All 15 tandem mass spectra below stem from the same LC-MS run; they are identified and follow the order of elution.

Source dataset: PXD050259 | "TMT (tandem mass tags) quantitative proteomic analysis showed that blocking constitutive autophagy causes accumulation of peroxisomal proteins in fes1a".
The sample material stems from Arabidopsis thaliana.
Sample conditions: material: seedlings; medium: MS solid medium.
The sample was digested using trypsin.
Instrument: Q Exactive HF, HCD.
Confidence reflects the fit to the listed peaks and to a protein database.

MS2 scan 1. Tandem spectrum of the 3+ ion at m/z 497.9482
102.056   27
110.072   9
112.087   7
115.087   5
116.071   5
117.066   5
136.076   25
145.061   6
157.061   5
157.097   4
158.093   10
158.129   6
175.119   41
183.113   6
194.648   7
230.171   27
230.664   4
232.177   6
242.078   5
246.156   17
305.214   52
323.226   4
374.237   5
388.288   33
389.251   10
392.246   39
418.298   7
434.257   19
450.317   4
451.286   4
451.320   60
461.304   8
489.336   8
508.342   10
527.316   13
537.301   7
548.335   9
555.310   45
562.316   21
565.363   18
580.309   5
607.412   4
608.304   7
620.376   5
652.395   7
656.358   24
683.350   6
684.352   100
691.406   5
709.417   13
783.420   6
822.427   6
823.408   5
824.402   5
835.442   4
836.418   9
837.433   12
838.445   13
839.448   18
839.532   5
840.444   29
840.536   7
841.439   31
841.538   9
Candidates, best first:
- [+304.2071]-SYEVGSNK[+304.2071] (0.99)
Assignments: 684.352 [b3]; 451.320 [y1]; 305.214 [intact tag]; 555.310 [b2]; 392.246 [b1]; 840.444 [b5]; 102.056 [imm E]; 136.076 [imm Y]; 656.358 [a3]; 565.363 [y2]; 709.417 [y4]; 527.316 [a2]; 548.335 [y2-NH3]; 537.301 [b2-H2O]; 652.395 [y3]; 822.427 [b5-H2O]; 783.420 [b4]; 145.061 [int GS]; 691.406 [y4-H2O]; 117.066 [int GS-CO]; 157.097 [int VG]

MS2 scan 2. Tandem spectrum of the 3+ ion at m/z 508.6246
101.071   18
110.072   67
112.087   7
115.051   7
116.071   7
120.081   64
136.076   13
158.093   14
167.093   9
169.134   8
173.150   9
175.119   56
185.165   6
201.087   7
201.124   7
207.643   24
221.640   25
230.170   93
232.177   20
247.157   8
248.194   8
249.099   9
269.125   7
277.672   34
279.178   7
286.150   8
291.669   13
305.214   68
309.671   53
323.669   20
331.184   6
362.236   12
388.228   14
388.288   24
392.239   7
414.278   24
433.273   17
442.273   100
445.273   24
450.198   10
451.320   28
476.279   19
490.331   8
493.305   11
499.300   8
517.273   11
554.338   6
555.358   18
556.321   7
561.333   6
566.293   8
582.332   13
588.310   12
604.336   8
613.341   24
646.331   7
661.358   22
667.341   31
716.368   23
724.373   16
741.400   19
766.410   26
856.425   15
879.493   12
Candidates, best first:
- [+304.2071]-HLLDQGGPVQR (0.99)
Assignments: 442.273 [b1]; 305.214 [intact tag]; 110.072 [imm H]; 175.119 [y1]; 221.640 [b1++]; 414.278 [a1]; 613.341 [y6]; 741.400 [y7]; 555.358 [b2]; 101.071 [imm Q]; 724.373 [y7-NH3]; 856.425 [y8]; 158.093 [y1-NH3]; 286.150 [y2-NH3]; 499.300 [y4]; 556.321 [y5]; 112.087 [imm R-NH3]; 392.239 [b4++]

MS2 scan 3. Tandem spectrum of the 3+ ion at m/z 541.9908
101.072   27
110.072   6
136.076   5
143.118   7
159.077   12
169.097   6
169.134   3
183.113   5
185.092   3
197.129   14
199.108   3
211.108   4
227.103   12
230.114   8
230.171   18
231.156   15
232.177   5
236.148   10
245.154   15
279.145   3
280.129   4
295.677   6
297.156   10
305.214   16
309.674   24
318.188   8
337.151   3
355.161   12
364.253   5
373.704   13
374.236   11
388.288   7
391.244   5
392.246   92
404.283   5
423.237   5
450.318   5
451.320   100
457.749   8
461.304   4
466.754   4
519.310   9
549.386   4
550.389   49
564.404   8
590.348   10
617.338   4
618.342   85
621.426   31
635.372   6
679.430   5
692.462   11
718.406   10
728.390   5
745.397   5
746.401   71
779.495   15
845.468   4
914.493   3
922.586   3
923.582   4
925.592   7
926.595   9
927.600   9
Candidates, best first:
- [+304.2071]-SPEQVSAAVK[+304.2071] (0.99)
Assignments: 451.320 [y1]; 392.246 [b1]; 618.342 [b3]; 746.401 [b4]; 550.389 [y2]; 621.426 [y3]; 101.072 [imm Q]; 305.214 [intact tag]; 779.495 [y5]; 227.103 [int PE]; 159.077 [int SA]; 355.161 [int PEQ]; 692.462 [y4]; 718.406 [a4]; 590.348 [a3]; 230.114 [int SAA]; 364.253 [a1]; 728.390 [b4-H2O]; 845.468 [b5]; 461.304 [a2]; 914.493 [b6-H2O]; 199.108 [int PE-CO]; 337.151 [int PEQ-H2O]

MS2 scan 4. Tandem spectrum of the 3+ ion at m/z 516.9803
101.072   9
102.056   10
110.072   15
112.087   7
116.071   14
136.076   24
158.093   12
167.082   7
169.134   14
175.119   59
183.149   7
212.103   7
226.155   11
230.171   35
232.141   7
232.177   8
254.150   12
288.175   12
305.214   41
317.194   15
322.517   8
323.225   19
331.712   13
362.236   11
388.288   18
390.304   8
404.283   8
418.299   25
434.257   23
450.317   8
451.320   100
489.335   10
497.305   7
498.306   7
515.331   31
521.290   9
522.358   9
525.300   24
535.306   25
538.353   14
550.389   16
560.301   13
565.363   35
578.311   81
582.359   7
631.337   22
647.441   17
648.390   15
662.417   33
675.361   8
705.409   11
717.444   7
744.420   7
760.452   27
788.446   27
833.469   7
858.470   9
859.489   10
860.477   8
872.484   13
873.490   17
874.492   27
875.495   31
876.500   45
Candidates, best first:
- [+304.2071]-ESGPIVPNK[+304.2071] (0.99)
Assignments: 451.320 [y1]; 578.311 [b3]; 305.214 [intact tag]; 565.363 [y2]; 662.417 [y3]; 788.446 [b5]; 760.452 [a5]; 434.257 [b1]; 560.301 [b3-H2O]; 331.712 [y3++]; 102.056 [imm E]; 521.290 [b2]; 675.361 [b4]
Looks chimeric with: [+304.2071]-ETLGQAPVK[+304.2071] (3+, m/z 517.65): 535.306 [b2]; 550.389 [y2]; 647.441 [y3]; 648.390 [b3]; 705.409 [b4]; 833.469 [b5]

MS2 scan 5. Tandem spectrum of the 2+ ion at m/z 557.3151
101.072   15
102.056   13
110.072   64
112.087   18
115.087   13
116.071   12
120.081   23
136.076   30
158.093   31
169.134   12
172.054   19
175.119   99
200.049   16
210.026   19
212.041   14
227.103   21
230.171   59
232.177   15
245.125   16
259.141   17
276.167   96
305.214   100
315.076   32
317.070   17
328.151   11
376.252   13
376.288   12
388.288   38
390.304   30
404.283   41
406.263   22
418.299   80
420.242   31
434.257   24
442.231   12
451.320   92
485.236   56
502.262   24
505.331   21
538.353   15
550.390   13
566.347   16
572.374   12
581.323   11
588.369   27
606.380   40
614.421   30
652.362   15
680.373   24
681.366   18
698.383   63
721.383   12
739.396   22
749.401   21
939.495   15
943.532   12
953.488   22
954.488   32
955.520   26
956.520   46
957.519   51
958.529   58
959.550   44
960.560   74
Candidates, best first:
- [+304.2071]-EFASLSR (0.98)
Assignments: 305.214 [intact tag]; 175.119 [y1]; 158.093 [y1-NH3]; 680.373 [y6]; 434.257 [b1]; 120.081 [imm F]; 406.263 [a1]; 739.396 [b4]; 112.087 [imm R-NH3]; 245.125 [y2-NH3]; 652.362 [b3]; 102.056 [imm E]; 721.383 [b4-H2O]; 581.323 [b2]

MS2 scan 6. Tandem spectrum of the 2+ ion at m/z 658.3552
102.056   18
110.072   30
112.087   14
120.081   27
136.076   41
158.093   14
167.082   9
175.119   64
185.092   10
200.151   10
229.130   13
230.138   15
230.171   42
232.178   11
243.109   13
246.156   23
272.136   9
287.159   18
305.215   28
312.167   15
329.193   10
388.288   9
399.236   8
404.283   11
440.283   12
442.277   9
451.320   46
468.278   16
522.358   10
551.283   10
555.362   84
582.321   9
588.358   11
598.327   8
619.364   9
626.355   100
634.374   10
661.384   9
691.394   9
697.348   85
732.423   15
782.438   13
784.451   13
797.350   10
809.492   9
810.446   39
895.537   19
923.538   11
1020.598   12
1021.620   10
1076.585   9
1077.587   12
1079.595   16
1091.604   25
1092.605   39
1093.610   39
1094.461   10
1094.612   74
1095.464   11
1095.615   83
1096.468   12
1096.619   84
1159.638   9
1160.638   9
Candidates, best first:
- [+304.2071]-YNDIIM[+15.9949]AR (0.99)
Assignments: 626.355 [precursor-CH4SO++]; 697.348 [b3]; 555.362 [y5-CH4SO]; 175.119 [y1]; 136.076 [imm Y]; 305.215 [intact tag]; 246.156 [y2]; 468.278 [b1]; 112.087 [imm R-NH3]; 158.093 [y1-NH3]; 229.130 [y2-NH3]; 1077.587 [b7-CH4SO]; 440.283 [a1]; 329.193 [y3-CH4SO]; 582.321 [b2]; 442.277 [y4-CH4SO]; 619.364 [y5]

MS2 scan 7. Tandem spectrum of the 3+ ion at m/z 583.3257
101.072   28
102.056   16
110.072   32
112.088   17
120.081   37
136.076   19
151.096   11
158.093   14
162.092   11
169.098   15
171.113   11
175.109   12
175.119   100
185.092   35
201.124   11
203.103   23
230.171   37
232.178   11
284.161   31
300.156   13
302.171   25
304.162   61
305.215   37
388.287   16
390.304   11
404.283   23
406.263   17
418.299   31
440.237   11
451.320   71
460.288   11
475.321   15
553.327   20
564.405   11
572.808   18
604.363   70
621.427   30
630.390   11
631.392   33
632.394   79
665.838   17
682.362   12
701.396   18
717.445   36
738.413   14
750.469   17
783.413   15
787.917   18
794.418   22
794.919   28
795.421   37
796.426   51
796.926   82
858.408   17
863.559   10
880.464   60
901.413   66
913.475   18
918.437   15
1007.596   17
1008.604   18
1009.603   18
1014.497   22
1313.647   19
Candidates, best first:
- [+304.2071]-IGELIGGSQREER (0.99)
Assignments: 175.119 [y1]; 604.363 [b3]; 901.413 [y8-NH3]; 304.162 [y2]; 305.215 [intact tag]; 717.445 [b4]; 418.299 [b1]; 101.072 [imm Q]; 1014.497 [y9-NH3]; 1313.647 [y12-NH3]; 572.808 [y10++]; 112.088 [imm R-NH3]; 665.838 [y12++]; 102.056 [imm E]; 475.321 [b2]; 918.437 [y8]; 158.093 [y1-NH3]; 300.156 [int GEL]; 390.304 [a1]

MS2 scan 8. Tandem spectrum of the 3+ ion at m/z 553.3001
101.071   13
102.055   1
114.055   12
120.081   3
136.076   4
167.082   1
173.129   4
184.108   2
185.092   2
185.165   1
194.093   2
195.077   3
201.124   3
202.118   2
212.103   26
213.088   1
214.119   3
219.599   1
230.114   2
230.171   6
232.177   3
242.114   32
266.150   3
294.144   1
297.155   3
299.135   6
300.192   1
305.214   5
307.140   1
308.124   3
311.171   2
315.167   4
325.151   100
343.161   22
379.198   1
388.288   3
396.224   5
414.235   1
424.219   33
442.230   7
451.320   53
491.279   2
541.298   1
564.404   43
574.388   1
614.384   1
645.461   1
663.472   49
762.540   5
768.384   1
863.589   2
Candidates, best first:
- [+304.2071]-GEYNEFYK[+304.2071] (0.90)
Assignments: 451.320 [y1]; 305.214 [intact tag]; 136.076 [imm Y]; 120.081 [imm F]; 491.279 [b2]; 614.384 [y2]; 768.384 [b4]; 102.055 [imm E]

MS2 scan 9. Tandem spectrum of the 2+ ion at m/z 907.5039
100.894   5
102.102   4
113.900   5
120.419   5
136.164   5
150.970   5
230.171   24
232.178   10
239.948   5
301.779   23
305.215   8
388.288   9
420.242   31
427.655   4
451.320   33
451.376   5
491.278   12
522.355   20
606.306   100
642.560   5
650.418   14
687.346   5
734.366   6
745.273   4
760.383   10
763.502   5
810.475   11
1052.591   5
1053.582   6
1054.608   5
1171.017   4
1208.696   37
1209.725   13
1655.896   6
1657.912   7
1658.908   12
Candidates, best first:
- [+304.2071]-DADPGFGSLQAK[+304.2071] (0.99)
Assignments: 606.306 [b3]; 1208.696 [y9]; 451.320 [y1]; 420.242 [b1]; 522.355 [y2]; 650.418 [y3]; 491.278 [b2]; 760.383 [b5]; 305.215 [intact tag]; 1054.608 [y7]; 763.502 [y4]

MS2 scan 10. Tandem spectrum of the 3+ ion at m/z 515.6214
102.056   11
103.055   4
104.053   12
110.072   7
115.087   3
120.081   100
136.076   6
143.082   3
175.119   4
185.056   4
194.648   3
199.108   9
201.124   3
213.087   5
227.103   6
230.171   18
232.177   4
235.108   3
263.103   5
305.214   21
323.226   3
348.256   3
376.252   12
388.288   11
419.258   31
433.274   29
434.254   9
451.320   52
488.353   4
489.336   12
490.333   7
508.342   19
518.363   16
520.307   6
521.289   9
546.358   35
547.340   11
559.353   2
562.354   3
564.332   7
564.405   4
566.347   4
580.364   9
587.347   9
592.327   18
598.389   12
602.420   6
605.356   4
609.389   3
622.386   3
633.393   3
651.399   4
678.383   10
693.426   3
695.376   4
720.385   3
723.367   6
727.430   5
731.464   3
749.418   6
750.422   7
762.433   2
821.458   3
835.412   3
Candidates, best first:
- [+304.2071]-AGLFDDNGK[+304.2071] (0.99)
Assignments: 120.081 [imm F]; 451.320 [y1]; 546.358 [b3]; 433.274 [b2]; 305.214 [intact tag]; 508.342 [y2]; 518.363 [a3]; 376.252 [b1]; 490.333 [y2-H2O]; 263.103 [int FD]; 605.356 [y3-NH3]; 693.426 [b4]; 720.385 [y4-NH3]; 348.256 [a1]; 622.386 [y3]; 235.108 [int FD-CO]; 835.412 [y5-NH3]

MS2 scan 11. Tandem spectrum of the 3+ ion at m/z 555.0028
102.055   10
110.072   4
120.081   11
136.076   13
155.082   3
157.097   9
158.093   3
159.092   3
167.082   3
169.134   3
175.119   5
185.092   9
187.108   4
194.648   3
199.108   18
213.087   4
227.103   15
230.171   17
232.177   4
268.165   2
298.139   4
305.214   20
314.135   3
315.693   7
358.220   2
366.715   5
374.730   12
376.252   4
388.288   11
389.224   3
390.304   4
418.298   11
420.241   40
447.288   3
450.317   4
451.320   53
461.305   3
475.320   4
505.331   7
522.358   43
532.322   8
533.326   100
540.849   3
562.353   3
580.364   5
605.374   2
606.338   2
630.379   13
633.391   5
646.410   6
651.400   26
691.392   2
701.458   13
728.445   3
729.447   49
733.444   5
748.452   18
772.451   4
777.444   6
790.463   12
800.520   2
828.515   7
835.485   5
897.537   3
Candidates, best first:
- [+304.2071]-DLPVVSPEAK[+304.2071] (0.99)
Assignments: 533.326 [b2]; 451.320 [y1]; 729.447 [b4]; 522.358 [y2]; 420.241 [b1]; 651.400 [y3]; 305.214 [intact tag]; 199.108 [int PE-CO]; 748.452 [y4]; 227.103 [int PE]; 630.379 [b3]; 374.730 [y4++]; 102.055 [imm E]; 185.092 [int SP]; 157.097 [int SP-CO]; 505.331 [a2]; 828.515 [b5]; 633.391 [y3-H2O]; 835.485 [y5]; 298.139 [int PEA]; 187.108 [int VS]; 314.135 [int SPE]; 167.082 [int SP-H2O]; 897.537 [b6-H2O]; 800.520 [a5]

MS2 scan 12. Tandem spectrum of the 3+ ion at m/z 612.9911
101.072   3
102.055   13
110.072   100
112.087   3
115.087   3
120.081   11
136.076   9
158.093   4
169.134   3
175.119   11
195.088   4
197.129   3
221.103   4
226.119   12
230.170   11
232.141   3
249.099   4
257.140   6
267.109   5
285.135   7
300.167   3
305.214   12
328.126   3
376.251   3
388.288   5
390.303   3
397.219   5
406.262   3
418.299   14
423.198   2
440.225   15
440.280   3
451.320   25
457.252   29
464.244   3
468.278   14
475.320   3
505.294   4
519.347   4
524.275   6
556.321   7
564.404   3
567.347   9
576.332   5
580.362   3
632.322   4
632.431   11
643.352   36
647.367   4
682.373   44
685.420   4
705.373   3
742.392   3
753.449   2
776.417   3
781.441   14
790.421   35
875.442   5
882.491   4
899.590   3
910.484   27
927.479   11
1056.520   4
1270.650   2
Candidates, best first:
- [+304.2071]-YVDVEHFSVPQGR (0.99)
Assignments: 110.072 [imm H]; 682.373 [b3]; 643.352 [y6]; 790.421 [y7]; 457.252 [y4]; 910.484 [b5]; 440.225 [y4-NH3]; 468.278 [b1]; 781.441 [b4]; 102.055 [imm E]; 305.214 [intact tag]; 226.119 [int PQ]; 120.081 [imm F]; 175.119 [y1]; 927.479 [y8]; 136.076 [imm Y]; 567.347 [b2]; 556.321 [y5]; 285.135 [int HF]; 257.140 [int HF-CO]; 524.275 [b6++]; 267.109 [int EH]; 882.491 [a5]; 249.099 [int EH-H2O]; 158.093 [y1-NH3]; 1056.520 [y9]; 632.322 [b8-H2O++]; 197.129 [int VP]; 169.134 [int VP-CO]; 440.280 [a1]; 112.087 [imm R-NH3]; 101.072 [imm Q]; 232.141 [y2]; 464.244 [y8++]; 753.449 [a4]

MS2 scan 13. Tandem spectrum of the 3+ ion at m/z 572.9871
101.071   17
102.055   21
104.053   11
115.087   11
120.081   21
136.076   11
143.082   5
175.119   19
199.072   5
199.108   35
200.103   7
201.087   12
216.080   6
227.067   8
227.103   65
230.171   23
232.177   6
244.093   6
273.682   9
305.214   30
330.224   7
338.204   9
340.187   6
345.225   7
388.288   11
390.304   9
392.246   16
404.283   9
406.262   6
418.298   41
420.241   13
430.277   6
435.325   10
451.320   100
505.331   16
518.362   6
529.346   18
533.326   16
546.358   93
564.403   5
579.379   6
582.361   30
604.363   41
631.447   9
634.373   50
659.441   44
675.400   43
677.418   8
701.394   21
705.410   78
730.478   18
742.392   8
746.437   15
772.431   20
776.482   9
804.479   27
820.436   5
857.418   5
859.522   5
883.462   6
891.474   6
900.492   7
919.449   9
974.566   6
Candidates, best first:
- [+304.2071]-DLAAAAQAGDVAALR (0.90)
Assignments: 675.400 [b4]; 604.363 [b3]; 305.214 [intact tag]; 701.394 [y7]; 772.431 [y8]; 175.119 [y1]; 529.346 [y5]; 101.071 [imm Q]; 533.326 [b2]; 392.246 [a1]; 505.331 [a2]; 746.437 [b5]; 420.241 [b1]; 900.492 [y9]; 883.462 [y9-NH3]; 430.277 [y4]; 244.093 [int AGD]

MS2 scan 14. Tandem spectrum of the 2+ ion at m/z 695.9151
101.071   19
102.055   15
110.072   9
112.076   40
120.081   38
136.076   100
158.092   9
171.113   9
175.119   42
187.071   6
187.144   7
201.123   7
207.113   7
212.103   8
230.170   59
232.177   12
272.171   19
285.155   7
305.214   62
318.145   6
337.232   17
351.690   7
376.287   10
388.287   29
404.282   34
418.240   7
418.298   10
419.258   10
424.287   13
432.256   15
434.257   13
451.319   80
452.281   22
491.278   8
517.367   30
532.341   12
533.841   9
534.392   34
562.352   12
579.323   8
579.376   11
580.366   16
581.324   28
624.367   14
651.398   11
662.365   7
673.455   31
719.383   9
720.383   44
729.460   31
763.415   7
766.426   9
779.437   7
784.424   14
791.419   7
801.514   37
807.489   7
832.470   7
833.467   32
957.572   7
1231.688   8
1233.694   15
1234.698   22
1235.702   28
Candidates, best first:
- [+304.2071]-EIDTLVGIAR (0.90)
Assignments: 305.214 [intact tag]; 175.119 [y1]; 729.460 [y7]; 102.055 [imm E]; 434.257 [b1]; 158.092 [y1-NH3]; 763.415 [b4]; 957.572 [y9]; 662.365 [b3]

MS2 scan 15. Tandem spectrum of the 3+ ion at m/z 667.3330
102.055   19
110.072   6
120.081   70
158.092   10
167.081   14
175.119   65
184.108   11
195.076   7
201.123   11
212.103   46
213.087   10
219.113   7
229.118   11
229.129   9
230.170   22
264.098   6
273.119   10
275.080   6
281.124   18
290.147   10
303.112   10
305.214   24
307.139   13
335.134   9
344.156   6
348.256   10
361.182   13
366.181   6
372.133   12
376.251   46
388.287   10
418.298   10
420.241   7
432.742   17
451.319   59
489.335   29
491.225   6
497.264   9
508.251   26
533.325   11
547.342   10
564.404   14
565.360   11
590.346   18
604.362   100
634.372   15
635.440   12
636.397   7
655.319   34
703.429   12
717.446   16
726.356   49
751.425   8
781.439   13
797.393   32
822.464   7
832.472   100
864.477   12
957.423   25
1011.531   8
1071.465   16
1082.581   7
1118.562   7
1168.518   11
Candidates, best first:
- [+304.2071]-AIDLDPNC[+57.0215]AAFFADR (0.99)
Assignments: 832.472 [b5]; 604.362 [b3]; 120.081 [imm F]; 175.119 [y1]; 726.356 [y6]; 212.103 [int PN]; 376.251 [b1]; 655.319 [y5]; 797.393 [y7]; 489.335 [b2]; 508.251 [y4]; 957.423 [y8]; 305.214 [intact tag]; 1071.465 [y9]; 717.446 [b4]; 361.182 [y3]; 372.133 [int PNC[+57.0215]]; 201.123 [int ID-CO]; 229.118 [int ID]; 184.108 [int PN-CO]; 1168.518 [y10]; 213.087 [int DP]; 273.119 [y2-NH3]; 158.092 [y1-NH3]; 303.112 [int C[+57.0215]AA]; 348.256 [a1]; 290.147 [y2]; 219.113 [int AF]; 491.225 [y4-NH3]; 344.156 [y3-NH3]; 275.080 [int NC[+57.0215]]; 366.181 [int AFF]